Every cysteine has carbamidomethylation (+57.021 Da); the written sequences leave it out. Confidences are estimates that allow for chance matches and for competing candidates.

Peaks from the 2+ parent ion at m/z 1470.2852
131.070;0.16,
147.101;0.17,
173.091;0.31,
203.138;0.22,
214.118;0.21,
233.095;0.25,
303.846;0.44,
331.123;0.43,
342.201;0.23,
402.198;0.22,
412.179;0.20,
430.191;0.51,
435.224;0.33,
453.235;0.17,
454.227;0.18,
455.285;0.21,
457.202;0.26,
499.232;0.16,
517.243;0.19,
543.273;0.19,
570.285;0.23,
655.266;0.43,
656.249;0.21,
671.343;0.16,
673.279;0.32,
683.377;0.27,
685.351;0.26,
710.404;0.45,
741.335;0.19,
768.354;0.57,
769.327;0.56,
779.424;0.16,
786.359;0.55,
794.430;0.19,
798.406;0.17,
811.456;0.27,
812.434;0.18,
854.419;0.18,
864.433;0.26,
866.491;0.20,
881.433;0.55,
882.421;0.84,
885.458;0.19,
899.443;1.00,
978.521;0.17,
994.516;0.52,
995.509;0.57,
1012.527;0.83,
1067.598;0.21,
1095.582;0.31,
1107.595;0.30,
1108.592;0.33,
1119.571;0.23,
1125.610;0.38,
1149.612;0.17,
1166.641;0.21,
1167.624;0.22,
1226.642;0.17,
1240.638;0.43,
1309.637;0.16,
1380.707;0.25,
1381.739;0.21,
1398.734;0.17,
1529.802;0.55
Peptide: SENVQDLLLLDVAPLSLGLETAGGVMTAL
P(correct): 0.90
Modified residues: none
Formula: C129H219N31O44S
Theoretical neutral mass: 2938.5573 Da
Bond coverage: 11 of 28
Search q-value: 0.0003
Protein: Heat shock 70 kDa protein 1A (HSPA1A, P0DMV8)
Position in protein: 385-413
Protein's organism: Homo sapiens
Observed mass: 2938.556 Da
Residues the ladder does not order: S1-N3, Q5-D6, V12-L17, G18-V25, M26-T27, A28-L29
Interpreted peaks: 173.091 = internal TA; 203.138 = y2; 214.118 = internal NV; 233.095 = internal MT; 331.123 = b3; 342.201 = internal DLL; 402.198 = a4; 412.179 = b4-18; 430.191 = b4; 435.224 = y4; 455.285 = internal DLLL; 457.202 = internal NVQD; 655.266 = b6-18; 656.249 = b6-17; 673.279 = b6; 768.354 = b7-18; 769.327 = b7-17; 786.359 = b7; 881.433 = b8-18; 882.421 = b8-17; 899.443 = b8; 994.516 = b9-18; 995.509 = b9-17; 1012.527 = b9; 1107.595 = b10-18; 1108.592 = b10-17; 1119.571 = y12; 1125.610 = b10; 1240.638 = b11

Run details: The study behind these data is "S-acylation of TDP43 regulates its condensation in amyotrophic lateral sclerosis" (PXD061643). The sample originates from Homo sapiens. Sample details: strain: SH-SY5Y; material: cells; genotype: TurboID-TDP43 C244A mutant; extract: streptavidin pull-down. Digestion was done with trypsin. Spectra were recorded on Q Exactive using HCD fragmentation.